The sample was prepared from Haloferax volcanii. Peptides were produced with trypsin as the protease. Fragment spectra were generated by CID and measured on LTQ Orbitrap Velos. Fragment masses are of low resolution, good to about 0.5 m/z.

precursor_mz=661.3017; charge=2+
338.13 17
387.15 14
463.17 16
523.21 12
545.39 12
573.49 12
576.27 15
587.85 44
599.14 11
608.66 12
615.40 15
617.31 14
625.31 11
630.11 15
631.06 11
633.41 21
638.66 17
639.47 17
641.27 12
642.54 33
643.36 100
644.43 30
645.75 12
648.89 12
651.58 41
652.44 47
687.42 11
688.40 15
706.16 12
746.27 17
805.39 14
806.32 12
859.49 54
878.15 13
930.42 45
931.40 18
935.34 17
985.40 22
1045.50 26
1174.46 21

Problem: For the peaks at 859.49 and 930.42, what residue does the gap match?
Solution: Observed difference: 70.93. Matching residue: alanine (A). Residue mass: 71.04.

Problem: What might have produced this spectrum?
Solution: RTEPDFLADEE
ID confidence: 99%

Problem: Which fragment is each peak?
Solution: 387.15 [b3]; 463.17 [y4]; 523.21 [b9^2]; 576.27 [y5]; 587.85 [b10^2]; 599.14 [b5]; 652.44 [p-18^2]; 746.27 [b6]; 859.49 [b7]; 930.42 [b8]; 931.40 [b8 M+1]; 935.34 [y8]; 1045.50 [b9]; 1174.46 [b10]

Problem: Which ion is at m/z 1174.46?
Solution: m/z 1174.46: b10, the first 10 residues (RTEPDFLADE), charge 1+.